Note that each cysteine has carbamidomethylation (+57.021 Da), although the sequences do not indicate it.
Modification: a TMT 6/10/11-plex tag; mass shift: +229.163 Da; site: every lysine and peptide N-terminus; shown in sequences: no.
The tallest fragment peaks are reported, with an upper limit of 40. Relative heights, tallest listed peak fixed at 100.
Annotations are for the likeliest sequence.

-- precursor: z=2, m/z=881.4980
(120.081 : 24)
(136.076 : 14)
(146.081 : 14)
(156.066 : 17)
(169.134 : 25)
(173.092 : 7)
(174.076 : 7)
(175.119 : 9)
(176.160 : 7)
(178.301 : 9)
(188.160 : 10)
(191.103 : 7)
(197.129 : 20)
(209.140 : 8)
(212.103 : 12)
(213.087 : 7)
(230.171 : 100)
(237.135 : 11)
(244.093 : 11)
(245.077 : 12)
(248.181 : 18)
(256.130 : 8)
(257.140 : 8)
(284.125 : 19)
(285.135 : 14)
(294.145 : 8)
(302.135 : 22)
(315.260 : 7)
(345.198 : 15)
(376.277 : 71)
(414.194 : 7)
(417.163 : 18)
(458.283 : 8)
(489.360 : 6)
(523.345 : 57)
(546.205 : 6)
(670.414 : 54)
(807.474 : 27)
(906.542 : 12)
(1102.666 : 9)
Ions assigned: y1 = 376.277; y2 = 489.360; b1 = 345.198; b2 = 458.283; intact tag = 230.171
Suggested sequence: DLLQQMEEGLK (0.90)
Mods: only the fixed ones | Formula: C71[13C]8H134N16[15N]2O24S | Calculated mass: 1760.9748 Da | Precursor mass error: +3.8 ppm | Bond coverage: 4 of 10 | Taxon: Mus musculus | Measured neutral mass: 1760.981 Da | Stretches of unproven order: L3-G9

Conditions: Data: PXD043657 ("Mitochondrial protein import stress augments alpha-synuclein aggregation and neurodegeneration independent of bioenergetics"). Source species: Mus musculus. Sample details: material: spinal cord, Triton X-100 insoluble fraction; extract: 0.5% Triton X-100 insoluble fraction. Enzyme used for proteolysis: trypsin. These spectra were measured on Orbitrap Fusion Lumos.